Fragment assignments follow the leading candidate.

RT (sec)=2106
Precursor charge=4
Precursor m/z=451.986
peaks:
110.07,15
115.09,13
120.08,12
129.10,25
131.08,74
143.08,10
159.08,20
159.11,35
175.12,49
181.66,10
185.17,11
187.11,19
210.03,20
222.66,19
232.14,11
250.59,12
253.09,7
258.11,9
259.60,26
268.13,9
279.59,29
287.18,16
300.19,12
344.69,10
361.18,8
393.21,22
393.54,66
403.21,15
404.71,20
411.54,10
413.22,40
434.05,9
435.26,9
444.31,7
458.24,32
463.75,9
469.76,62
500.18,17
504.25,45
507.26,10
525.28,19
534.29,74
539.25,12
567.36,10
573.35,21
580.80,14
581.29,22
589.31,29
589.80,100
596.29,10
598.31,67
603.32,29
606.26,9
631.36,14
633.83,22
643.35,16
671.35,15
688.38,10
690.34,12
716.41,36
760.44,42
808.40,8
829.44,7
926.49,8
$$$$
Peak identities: y1 175.12, y2 232.14, y3 361.18, y4 458.24, y6 643.35, y7 829.44, y8 926.49, y8^2 463.75, y9^2 507.26, b6 596.29, imm. H 110.07
Candidate: TSGGRHPVSPWGKPEGR (prob. 90%)
PTMs: none
Elemental formula: C78H121N27O23
Calculated mass: 1803.9129 Da
Matched intensity: 12%
Bonds covered: 9 of 16
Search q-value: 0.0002
From protein: Large ribosomal subunit protein uL2 (rplB, P9WHA5)
Position in protein: 240-256
Organism: Mycobacterium tuberculosis
Precursor neutral mass: 1803.915 Da
Stretches of unproven order: T1-H6, P7-V8, G12-K13

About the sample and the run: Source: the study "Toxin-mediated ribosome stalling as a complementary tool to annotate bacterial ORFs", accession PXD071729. Sample species: Mycobacterium tuberculosis H37Rv. Digestion: trypsin. What were the spectra measured on? Orbitrap Eclipse.